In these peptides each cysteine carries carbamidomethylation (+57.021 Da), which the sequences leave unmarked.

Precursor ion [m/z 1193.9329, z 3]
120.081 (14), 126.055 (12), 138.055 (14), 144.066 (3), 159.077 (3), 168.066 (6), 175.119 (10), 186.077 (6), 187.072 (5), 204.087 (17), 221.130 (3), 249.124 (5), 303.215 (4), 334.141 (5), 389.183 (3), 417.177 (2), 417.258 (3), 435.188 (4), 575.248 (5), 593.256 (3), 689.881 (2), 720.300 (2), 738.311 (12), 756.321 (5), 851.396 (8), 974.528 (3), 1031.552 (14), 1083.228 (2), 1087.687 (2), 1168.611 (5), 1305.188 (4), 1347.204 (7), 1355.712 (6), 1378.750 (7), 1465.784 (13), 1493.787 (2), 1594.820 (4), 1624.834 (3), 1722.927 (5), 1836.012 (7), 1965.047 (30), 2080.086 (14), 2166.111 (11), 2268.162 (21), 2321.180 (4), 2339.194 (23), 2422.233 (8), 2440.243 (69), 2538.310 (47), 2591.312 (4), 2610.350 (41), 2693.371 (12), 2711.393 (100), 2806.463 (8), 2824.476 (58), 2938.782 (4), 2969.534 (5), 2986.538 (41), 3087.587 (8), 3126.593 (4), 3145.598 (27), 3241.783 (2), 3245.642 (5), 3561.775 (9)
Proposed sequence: GEFTGTYITAVTATSN[Deamidated]EIKESPLHGTQNTINKR [fairly confident, 95%]
PTMs: deamidation on N16
Formula: C154H247N43O55
Monoisotopic mass: 3578.7853 Da
Mass error: -2.3 ppm
Bonds covered: 23 of 32
Protein match: Avidin (AVD, P02701)
Protein's organism: Gallus gallus
Measured neutral mass: 3578.777 Da
Stretches of unproven order: G1-E2, G5-T6, A10-V11, T14-S15, P22-L23, T26-I30
Marked peaks:
| m/z | ion |
|---|---|
| 175.119 | y1 |
| 303.215 | y2 |
| 417.258 | y3 |
| 974.528 | y8 |
| 1031.552 | y9 |
| 1168.611 | y10 |
| 1378.750 | y12 |
| 689.881 | y12^2+ |
| 1465.784 | y13 |
| 1594.820 | y14 |
| 1722.927 | y15 |
| 1836.012 | y16 |
| 1965.047 | y17 |
| 2080.086 | y18 |
| 2268.162 | y20 |
| 2339.194 | y21 |
| 2440.243 | y22 |
| 2610.350 | y24 |
| 2711.393 | y25 |
| 2824.476 | y26 |
| 3145.598 | y29 |
| 187.072 | b2 |
| 334.141 | b3 |
| 435.188 | b4 |
| 593.256 | b6 |
| 756.321 | b7 |
| 2321.180 | y21-H2O |
| 2422.233 | y22-H2O |
| 2693.371 | y25-H2O |
| 1347.204 | y25-H2O^2+ |
| 2806.463 | y26-H2O |
| 2969.534 | y27-H2O |
| 417.177 | b4-H2O |
| 575.248 | b6-H2O |
| 738.311 | b7-H2O |
| 851.396 | b8-H2O |
| 159.077 | a2 |
| 221.130 | FT-CO internal |
| 249.124 | FT internal |
| 120.081 | F immonium |

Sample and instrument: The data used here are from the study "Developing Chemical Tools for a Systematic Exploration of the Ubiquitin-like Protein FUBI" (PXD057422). The biological material was derived from Homo sapiens. Experimental condition: strain: HEK293T; material: cell lysate pulldown; extract: neutravidin affinity pulldown. The enzyme used for digestion was trypsin. Mass spectrometer: Orbitrap Exploris 480. Fragments with a clear isotope pattern were recalculated as singly charged ions.